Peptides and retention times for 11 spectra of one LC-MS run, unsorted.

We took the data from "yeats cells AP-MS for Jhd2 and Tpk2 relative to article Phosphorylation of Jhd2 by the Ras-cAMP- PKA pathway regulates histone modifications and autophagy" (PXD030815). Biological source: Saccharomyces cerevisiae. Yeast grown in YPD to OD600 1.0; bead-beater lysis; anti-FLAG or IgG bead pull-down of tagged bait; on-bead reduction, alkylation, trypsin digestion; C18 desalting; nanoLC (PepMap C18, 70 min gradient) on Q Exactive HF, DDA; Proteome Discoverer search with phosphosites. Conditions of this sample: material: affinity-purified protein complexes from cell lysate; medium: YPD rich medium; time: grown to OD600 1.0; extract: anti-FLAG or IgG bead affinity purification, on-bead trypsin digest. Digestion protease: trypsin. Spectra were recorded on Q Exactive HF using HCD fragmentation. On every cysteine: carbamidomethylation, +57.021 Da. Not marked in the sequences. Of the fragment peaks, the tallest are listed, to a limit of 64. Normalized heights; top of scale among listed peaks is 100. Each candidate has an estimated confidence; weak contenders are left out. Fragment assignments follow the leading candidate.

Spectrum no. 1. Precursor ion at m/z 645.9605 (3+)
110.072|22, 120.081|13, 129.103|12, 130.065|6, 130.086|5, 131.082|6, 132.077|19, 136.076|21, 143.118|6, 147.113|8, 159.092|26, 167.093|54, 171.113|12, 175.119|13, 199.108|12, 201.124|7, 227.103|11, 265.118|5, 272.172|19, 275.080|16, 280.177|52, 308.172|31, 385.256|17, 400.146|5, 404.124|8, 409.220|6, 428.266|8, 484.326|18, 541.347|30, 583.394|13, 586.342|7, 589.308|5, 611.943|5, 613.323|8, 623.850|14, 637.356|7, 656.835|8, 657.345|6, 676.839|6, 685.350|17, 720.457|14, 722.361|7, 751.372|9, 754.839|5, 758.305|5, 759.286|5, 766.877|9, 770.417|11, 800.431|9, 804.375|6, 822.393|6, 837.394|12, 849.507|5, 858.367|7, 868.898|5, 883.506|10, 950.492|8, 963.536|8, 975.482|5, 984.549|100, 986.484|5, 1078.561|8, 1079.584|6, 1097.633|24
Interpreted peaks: 175.119 [y1]; 272.172 [y2]; 385.256 [y3]; 484.326 [y4]; 583.394 [y5]; 720.457 [y6]; 849.507 [y7]; 963.536 [y8]; 1078.561 [y9]; 613.323 [y10++]; 656.835 [y11++]; 685.350 [y12++]; 766.877 [y13++]; 275.080 [b2]; 404.124 [b3]; 676.839 [y12-NH3++]; 822.393 [y14-H2O++]; 110.072 [imm H]; 120.081 [imm F]; 136.076 [imm Y]
Best candidate: NCEYGSFDNEHVVLPR
Certainty: almost certain
Other candidates: n/a
RT (min): 24.0

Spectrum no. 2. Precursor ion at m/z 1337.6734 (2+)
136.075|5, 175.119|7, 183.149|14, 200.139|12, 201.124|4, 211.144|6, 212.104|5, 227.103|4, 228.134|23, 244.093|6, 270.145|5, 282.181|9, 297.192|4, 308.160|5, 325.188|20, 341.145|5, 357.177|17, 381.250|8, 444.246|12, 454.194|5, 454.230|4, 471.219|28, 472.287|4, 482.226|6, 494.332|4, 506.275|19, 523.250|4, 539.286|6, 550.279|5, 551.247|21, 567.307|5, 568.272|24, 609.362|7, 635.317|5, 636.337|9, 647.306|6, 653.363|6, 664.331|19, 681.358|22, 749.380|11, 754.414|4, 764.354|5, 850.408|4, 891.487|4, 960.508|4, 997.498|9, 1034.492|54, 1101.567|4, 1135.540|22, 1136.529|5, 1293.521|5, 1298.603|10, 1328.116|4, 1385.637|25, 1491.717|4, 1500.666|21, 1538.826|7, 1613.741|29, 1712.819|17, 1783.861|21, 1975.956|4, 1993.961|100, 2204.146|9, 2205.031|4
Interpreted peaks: 175.119 [y1]; 506.275 [y4]; 635.317 [y5]; 850.408 [y7]; 1034.492 [y9]; 1135.540 [y10]; 1298.603 [y11]; 1385.637 [y12]; 1500.666 [y13]; 1613.741 [y14]; 1712.819 [y15]; 1783.861 [y16]; 997.498 [y18++]; 2204.146 [y20]; 228.134 [b2]; 357.177 [b3]; 471.219 [b4]; 568.272 [b5]; 681.358 [b6]; 891.487 [b8]; 454.194 [b4-NH3]; 551.247 [b5-NH3]; 664.331 [b6-NH3]; 200.139 [a2]; 653.363 [a6]; 183.149 [internal-PI-CO]; 211.144 [internal-PI]; 212.104 [internal-NP]; 227.103 [internal-EP]; 244.093 [internal-EN]; 282.181 [internal-PIA]; 325.188 [internal-NPI]; 341.145 [internal-ENP]; 381.250 [internal-PIAV]; 454.230 [internal-LENP]; 494.332 [internal-PIAVL]; 609.362 [internal-PIAVLD]; 136.075 [imm Y]
Best candidate: NLENPIPIAVLDSYTPSTNEPYAR
Certainty: almost certain
Other candidates: n/a
RT (min): 52.1

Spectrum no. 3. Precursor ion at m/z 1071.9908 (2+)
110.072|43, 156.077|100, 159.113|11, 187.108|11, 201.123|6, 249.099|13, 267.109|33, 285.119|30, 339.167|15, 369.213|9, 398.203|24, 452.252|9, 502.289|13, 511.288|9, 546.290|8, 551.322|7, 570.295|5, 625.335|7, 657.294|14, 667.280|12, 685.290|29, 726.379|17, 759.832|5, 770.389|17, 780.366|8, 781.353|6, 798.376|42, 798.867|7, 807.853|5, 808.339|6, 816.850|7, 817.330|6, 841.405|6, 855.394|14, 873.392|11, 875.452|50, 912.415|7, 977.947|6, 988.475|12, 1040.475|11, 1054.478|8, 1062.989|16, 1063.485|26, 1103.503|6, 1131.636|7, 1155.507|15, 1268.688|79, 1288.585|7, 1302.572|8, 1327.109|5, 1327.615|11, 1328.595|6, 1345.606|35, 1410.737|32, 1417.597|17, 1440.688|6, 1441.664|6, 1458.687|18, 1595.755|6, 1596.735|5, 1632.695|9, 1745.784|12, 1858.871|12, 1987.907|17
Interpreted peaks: 156.077 [y1]; 285.119 [y2]; 398.203 [y3]; 511.288 [y4]; 625.335 [y5]; 726.379 [y6]; 841.405 [y7]; 988.475 [y8]; 1103.503 [y9]; 1288.585 [y11]; 1345.606 [y12]; 1458.687 [y13]; 1595.755 [y14]; 977.947 [y18++]; 685.290 [b7]; 798.376 [b8]; 855.394 [b9]; 912.415 [b10]; 1040.475 [b11]; 1155.507 [b12]; 1302.572 [b13]; 1417.597 [b14]; 759.832 [b15++]; 1632.695 [b16]; 816.850 [b16++]; 1745.784 [b17]; 873.392 [b17++]; 1858.871 [b18]; 1987.907 [b19]; 267.109 [y2-H2O]; 1328.595 [y12-NH3]; 1440.688 [y13-H2O]; 1441.664 [y13-NH3]; 667.280 [b7-H2O]; 780.366 [b8-H2O]; 781.353 [b8-NH3]; 807.853 [b16-H2O++]; 808.339 [b16-NH3++]; 657.294 [a7]; 1062.989 [precursor-H2O++]; 1063.485 [precursor-NH3++]; 110.072 [imm H]
Best candidate: STSGNTHLGGQDFDTNLLEH
Certainty: almost certain
Other candidates: n/a
RT (min): 25.9

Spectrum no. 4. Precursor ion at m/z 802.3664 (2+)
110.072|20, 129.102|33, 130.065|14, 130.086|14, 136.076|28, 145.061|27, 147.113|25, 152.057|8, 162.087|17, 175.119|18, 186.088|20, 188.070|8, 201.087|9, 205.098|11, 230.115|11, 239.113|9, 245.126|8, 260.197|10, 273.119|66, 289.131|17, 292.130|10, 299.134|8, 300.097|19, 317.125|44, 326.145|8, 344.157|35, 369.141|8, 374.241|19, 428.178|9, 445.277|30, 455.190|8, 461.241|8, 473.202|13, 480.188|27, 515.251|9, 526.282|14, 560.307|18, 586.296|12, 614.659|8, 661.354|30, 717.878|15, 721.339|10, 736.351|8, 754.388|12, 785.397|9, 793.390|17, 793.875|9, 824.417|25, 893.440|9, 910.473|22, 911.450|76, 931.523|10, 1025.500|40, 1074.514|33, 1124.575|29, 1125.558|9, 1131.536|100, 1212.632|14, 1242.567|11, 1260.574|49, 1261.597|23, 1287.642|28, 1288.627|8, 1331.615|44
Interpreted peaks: 147.113 [y1]; 260.197 [y2]; 374.241 [y3]; 445.277 [y4]; 560.307 [y5]; 661.354 [y6]; 824.417 [y7]; 911.450 [y8]; 1074.514 [y9]; 1131.536 [y10]; 1260.574 [y11]; 1331.615 [y12]; 145.061 [b2]; 273.119 [b3]; 344.157 [b4]; 473.202 [b5]; 129.102 [y1-H2O]; 130.086 [y1-NH3]; 893.440 [y8-H2O]; 1242.567 [y11-H2O]; 721.339 [y13-H2O++]; 326.145 [b4-H2O]; 455.190 [b5-H2O]; 245.126 [a3]; 186.088 [internal-GQ]; 201.087 [internal-AE]; 136.076 [imm Y]
Best candidate: SGQAEGYSYTDANIK
Certainty: almost certain
Other candidates: n/a
RT (min): 13.8

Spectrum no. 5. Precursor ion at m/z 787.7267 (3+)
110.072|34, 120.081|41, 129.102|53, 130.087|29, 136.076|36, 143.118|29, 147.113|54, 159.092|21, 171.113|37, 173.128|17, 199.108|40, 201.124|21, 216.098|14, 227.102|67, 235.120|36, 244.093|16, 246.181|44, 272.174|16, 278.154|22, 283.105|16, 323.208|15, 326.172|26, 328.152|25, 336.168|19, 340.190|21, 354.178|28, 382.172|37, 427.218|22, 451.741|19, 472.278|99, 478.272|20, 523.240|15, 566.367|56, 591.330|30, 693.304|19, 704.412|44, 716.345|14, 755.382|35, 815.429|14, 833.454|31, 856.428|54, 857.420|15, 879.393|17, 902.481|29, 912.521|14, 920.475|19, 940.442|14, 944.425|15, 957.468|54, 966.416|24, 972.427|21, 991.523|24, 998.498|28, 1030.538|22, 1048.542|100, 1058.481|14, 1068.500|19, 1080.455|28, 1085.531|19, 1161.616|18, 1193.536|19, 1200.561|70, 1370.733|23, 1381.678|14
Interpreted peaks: 147.113 [y1]; 278.154 [y2]; 478.272 [y4]; 755.382 [y6]; 856.428 [y7]; 957.468 [y8]; 1085.531 [y9]; 1200.561 [y10]; 235.120 [b2]; 591.330 [b6]; 704.412 [b7]; 833.454 [b8]; 920.475 [b9]; 991.523 [b10]; 1048.542 [b11]; 1161.616 [b12]; 129.102 [y1-H2O]; 130.087 [y1-NH3]; 940.442 [y8-NH3]; 1068.500 [y9-NH3]; 902.481 [b9-H2O]; 451.741 [b9-H2O++]; 1030.538 [b11-H2O]; 143.118 [internal-LG-CO]; 171.113 [internal-LG]; 173.128 [internal-SI-CO]; 201.124 [internal-SI]; 216.098 [internal-SAG]; 244.093 [internal-DQ]; 110.072 [imm H]; 136.076 [imm Y]
Best candidate: HPSVLGLESAGIDQTTYNSIMK
Certainty: almost certain
Other candidates: n/a
RT (min): 36.1

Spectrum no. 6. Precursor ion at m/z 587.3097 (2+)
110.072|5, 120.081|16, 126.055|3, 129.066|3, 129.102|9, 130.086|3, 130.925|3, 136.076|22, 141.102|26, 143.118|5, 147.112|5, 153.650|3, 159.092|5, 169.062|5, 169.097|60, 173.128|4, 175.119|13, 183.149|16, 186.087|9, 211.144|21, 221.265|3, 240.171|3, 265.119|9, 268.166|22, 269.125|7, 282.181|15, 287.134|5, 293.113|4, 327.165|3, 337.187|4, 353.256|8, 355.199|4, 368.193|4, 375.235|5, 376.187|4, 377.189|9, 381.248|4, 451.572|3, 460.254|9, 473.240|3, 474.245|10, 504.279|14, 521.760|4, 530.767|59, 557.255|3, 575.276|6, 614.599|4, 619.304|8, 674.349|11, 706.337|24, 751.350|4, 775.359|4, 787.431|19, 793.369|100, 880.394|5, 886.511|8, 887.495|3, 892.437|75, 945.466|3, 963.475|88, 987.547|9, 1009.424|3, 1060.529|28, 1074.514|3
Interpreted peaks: 175.119 [y1]; 375.235 [y3]; 504.279 [y4]; 619.304 [y5]; 706.337 [y6]; 793.369 [y7]; 892.437 [y8]; 963.475 [y9]; 1060.529 [y10]; 530.767 [y10++]; 211.144 [b2]; 282.181 [b3]; 381.248 [b4]; 775.359 [y7-H2O]; 945.466 [y9-H2O]; 473.240 [y9-H2O++]; 521.760 [y10-H2O++]; 183.149 [a2]; 353.256 [a4]; 141.102 [internal-PA-CO]; 169.097 [internal-PA]; 268.166 [internal-PAV]; 355.199 [internal-PAVS]; 557.255 [internal-PAVSSD]
Best candidate: IPAVSSDESLR
Certainty: almost certain
Other candidates: n/a
RT (min): 13.5

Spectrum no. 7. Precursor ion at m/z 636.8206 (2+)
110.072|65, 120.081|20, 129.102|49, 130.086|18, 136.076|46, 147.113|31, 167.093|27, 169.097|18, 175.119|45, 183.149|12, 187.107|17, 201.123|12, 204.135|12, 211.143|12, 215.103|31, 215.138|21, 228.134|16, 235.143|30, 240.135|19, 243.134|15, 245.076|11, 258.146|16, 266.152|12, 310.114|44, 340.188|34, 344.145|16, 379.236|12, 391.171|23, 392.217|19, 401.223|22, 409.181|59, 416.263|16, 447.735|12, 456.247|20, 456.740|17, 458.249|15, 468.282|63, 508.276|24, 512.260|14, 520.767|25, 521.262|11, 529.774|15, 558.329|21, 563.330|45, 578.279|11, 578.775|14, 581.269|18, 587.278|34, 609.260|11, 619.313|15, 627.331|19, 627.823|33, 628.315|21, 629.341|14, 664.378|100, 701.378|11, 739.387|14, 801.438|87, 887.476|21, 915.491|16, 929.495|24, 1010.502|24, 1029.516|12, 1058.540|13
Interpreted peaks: 175.119 [y1]; 416.263 [y3]; 563.330 [y4]; 664.378 [y5]; 801.438 [y6]; 401.223 [y6++]; 929.495 [y7]; 1058.540 [y8]; 529.774 [y8++]; 215.103 [b2]; 344.145 [b3]; 609.260 [b5]; 392.217 [y6-H2O++]; 456.247 [y7-H2O++]; 456.740 [y7-NH3++]; 520.767 [y8-H2O++]; 521.262 [y8-NH3++]; 578.279 [y9-H2O++]; 578.775 [y9-NH3++]; 187.107 [a2]; 581.269 [a5]; 245.076 [internal-DE]; 110.072 [imm H]; 120.081 [imm F]
Best candidate: VDEQHTFIQR
Certainty: almost certain
Other candidates: n/a
RT (min): 9.0

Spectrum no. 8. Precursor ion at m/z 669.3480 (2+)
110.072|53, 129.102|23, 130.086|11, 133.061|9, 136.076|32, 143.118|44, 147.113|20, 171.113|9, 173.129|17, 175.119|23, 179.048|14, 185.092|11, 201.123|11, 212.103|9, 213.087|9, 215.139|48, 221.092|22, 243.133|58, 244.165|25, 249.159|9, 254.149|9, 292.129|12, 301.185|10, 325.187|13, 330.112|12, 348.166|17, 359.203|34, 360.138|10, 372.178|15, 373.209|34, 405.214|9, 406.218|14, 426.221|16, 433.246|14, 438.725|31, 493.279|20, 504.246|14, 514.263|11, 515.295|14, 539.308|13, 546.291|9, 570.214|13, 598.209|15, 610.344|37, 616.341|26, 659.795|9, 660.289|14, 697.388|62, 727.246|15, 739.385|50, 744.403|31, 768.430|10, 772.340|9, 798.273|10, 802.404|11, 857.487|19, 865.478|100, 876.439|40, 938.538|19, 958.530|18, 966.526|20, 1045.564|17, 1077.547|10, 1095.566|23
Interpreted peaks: 147.113 [y1]; 373.209 [y3]; 697.388 [y6]; 768.430 [y7]; 865.478 [y8]; 433.246 [y8++]; 966.526 [y9]; 1095.566 [y10]; 243.133 [b2]; 372.178 [b3]; 129.102 [y1-H2O]; 130.086 [y1-NH3]; 1077.547 [y10-H2O]; 215.139 [a2]; 325.187 [internal-PNL]; 360.138 [internal-EET]; 493.279 [internal-PAPNL]
Best candidate: IEETPAPNLPEK
Certainty: almost certain
Other candidates: n/a
RT (min): 13.3

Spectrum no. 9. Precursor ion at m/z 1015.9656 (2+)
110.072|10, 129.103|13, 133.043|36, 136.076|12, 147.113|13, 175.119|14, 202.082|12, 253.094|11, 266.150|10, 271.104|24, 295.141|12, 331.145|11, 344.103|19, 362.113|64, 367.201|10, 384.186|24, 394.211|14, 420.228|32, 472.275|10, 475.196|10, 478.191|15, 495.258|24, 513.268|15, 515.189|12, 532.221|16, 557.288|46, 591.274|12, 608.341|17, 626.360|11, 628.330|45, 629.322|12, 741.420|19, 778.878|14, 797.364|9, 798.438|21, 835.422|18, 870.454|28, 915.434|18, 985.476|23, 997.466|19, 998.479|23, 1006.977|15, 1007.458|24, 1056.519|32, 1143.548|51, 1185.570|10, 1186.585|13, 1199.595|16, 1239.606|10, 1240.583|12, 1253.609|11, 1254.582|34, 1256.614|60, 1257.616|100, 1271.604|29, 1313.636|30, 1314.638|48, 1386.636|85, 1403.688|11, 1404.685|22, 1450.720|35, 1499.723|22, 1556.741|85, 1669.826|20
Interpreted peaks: 147.113 [y1]; 420.228 [y3]; 557.288 [y4]; 628.330 [y5]; 870.454 [y7]; 985.476 [y8]; 1056.519 [y9]; 1143.548 [y10]; 1271.604 [y11]; 1386.636 [y12]; 1499.723 [y13]; 1556.741 [y14]; 778.878 [y14++]; 1669.826 [y15]; 835.422 [y15++]; 915.434 [y16++]; 202.082 [b2]; 362.113 [b3]; 475.196 [b4]; 532.221 [b5]; 129.103 [y1-H2O]; 1253.609 [y11-H2O]; 1254.582 [y11-NH3]; 344.103 [b3-H2O]; 515.189 [b5-NH3]; 797.364 [b15-H2O++]; 1006.977 [precursor-H2O++]; 1007.458 [precursor-NH3++]; 331.145 [internal-CLG]; 110.072 [imm H]; 133.043 [imm C(cam)]
Best candidate: NSCLGLDQSADEIAHCLK
Certainty: almost certain
Other candidates: n/a
RT (min): 31.1

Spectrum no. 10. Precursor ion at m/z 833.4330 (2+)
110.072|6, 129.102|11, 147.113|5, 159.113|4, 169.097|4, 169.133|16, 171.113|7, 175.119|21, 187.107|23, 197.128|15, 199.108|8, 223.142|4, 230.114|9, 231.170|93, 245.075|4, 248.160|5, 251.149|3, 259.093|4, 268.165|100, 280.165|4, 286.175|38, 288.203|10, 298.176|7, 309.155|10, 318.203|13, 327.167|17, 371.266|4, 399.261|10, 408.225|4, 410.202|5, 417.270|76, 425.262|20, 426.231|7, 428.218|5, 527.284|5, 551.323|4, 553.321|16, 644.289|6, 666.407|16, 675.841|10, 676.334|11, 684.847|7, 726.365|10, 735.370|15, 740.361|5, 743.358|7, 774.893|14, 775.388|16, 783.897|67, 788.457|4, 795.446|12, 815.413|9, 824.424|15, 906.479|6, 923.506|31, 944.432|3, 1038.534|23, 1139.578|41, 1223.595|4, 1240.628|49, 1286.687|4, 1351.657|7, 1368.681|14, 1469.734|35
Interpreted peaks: 175.119 [y1]; 288.203 [y2]; 425.262 [y3]; 553.321 [y4]; 666.407 [y5]; 795.446 [y6]; 923.506 [y7]; 1038.534 [y8]; 1139.578 [y9]; 1240.628 [y10]; 1368.681 [y11]; 684.847 [y11++]; 1469.734 [y12]; 735.370 [y12++]; 783.897 [y13++]; 197.128 [b2]; 298.176 [b3]; 426.231 [b4]; 527.284 [b5]; 743.358 [b7]; 906.479 [y7-NH3]; 1351.657 [y11-NH3]; 675.841 [y11-H2O++]; 676.334 [y11-NH3++]; 726.365 [y12-H2O++]; 774.893 [y13-H2O++]; 775.388 [y13-NH3++]; 280.165 [b3-H2O]; 408.225 [b4-H2O]; 1223.595 [b11-H2O]; 169.133 [a2]; 824.424 [precursor-H2O++]; 171.113 [internal-PT-CO]; 199.108 [internal-PT]; 230.114 [internal-TQ]; 251.149 [internal-HL]; 309.155 [internal-PTQ-H2O]; 327.167 [internal-PTQ]; 644.289 [internal-PTQTTD]; 110.072 [imm H]
Best candidate: VPTQTTDQELQHLR
Certainty: almost certain
Other candidates: n/a
RT (min): 12.9

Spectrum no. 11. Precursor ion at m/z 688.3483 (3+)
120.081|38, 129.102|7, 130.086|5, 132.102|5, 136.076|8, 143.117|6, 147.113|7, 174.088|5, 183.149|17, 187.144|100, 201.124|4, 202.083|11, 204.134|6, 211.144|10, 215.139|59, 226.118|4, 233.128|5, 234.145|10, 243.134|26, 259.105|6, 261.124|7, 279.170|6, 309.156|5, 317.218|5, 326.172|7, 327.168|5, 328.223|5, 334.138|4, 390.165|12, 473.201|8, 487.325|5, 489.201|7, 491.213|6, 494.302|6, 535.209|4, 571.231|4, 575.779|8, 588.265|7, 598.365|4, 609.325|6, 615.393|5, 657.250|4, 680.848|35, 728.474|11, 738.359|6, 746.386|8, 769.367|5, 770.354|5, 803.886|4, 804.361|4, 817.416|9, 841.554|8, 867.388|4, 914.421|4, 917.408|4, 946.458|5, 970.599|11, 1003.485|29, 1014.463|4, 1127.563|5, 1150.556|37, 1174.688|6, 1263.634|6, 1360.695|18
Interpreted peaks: 147.113 [y1]; 234.145 [y2]; 494.302 [y4]; 609.325 [y5]; 746.386 [y6]; 817.416 [y7]; 946.458 [y8]; 1003.485 [y9]; 1150.556 [y10]; 575.779 [y10++]; 1263.634 [y11]; 1360.695 [y12]; 680.848 [y12++]; 738.359 [y13++]; 803.886 [y14++]; 215.139 [b2]; 328.223 [b3]; 129.102 [y1-H2O]; 130.086 [y1-NH3]; 187.144 [a2]; 183.149 [internal-PI-CO]; 201.124 [internal-LS]; 211.144 [internal-PI]; 243.134 [internal-LE]; 326.172 [internal-DPI]; 334.138 [internal-FGE]; 489.201 [internal-LEMD]; 120.081 [imm F]
Best candidate: TLLEMDPIFGEAHDFLSK
Certainty: highly likely
Other candidates: n/a
RT (min): 54.2